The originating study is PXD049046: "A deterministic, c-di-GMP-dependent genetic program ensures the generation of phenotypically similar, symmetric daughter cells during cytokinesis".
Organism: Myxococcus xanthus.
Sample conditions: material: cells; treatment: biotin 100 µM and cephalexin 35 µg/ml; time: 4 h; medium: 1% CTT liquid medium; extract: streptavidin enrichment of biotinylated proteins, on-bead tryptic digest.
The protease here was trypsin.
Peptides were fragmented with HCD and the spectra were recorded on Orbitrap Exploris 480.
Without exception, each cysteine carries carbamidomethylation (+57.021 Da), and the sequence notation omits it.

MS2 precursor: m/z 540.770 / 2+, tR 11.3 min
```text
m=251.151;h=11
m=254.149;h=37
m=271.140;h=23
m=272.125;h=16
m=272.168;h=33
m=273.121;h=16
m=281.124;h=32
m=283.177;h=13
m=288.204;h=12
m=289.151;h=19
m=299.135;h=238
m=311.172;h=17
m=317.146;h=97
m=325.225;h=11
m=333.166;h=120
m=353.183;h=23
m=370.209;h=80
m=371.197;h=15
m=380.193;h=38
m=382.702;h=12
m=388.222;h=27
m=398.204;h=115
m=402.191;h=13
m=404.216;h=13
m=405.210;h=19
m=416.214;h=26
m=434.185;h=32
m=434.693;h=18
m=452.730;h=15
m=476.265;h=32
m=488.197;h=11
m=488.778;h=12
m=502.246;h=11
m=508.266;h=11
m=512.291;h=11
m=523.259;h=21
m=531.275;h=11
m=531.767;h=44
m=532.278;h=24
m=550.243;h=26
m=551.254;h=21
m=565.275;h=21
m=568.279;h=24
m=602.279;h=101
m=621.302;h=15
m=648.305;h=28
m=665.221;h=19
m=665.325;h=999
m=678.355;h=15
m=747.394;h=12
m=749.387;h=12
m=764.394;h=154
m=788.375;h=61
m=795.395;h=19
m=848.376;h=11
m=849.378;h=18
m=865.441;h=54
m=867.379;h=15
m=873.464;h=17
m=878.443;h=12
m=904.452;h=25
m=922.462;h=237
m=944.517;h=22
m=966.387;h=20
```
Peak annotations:
| m/z | ion |
|---|---|
| 405.210 | y(3)+ +TER |
| 665.325 | y(5)+ +PY |
| 333.166 | y(5)++ |
| 764.394 | y(6)+ +V |
| 382.702 | y(6)++ |
| 865.441 | y(7)+ +T |
| 922.462 | y(8)+ +G |
| 317.146 | b(4)+ |
| 416.214 | b(5)+ +V |
| 648.305 | y(5)-NH3+ |
| 904.452 | y(8)-H2O+ |
| 452.730 | y(8)-H2O++ |
| 299.135 | b(4)-H2O+ |
| 398.204 | b(5)-H2O+ |
| 289.151 | a(4)+ |
| 388.222 | a(5)+ |
| 531.767 | precursor-H2O++ |
Best candidate: SAGTVPYTER
Conf.: secure
PTMs: none
Molecular formula: C46H73N13O17
Explained intensity: 68%
Bonds covered: 5 of 9
Neutral mass: 1079.525 Da